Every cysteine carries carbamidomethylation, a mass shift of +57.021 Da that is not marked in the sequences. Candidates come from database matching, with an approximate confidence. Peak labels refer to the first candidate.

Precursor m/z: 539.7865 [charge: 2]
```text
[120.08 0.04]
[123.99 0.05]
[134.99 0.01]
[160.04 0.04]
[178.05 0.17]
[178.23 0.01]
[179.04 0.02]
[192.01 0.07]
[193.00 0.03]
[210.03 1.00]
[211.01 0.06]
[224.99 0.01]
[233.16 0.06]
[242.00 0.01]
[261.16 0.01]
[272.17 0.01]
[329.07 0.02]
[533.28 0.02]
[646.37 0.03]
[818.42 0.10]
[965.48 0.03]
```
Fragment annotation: {"120.08": "immonium F", "233.16": "a2", "261.16": "b2", "272.17": "y2", "533.28": "y4", "646.37": "y5", "818.42": "y7", "965.48": "y8"}
Putative peptide: LFGDLFNPR
Reliability: 0.99
Mods: none | Theoretical neutral mass: 1077.5607 Da | Error: -2.1 ppm | Share of listed intensity explained: 17% | Backbone bonds with an ion: 5 of 8

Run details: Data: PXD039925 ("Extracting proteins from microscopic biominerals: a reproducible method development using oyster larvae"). Biological source: Magallana hongkongensis. Recorded for this sample: material: larval shell; time: larva. Protease: trypsin. Mass spectrometer: Orbitrap Fusion Lumos. Fragmentation method: HCD.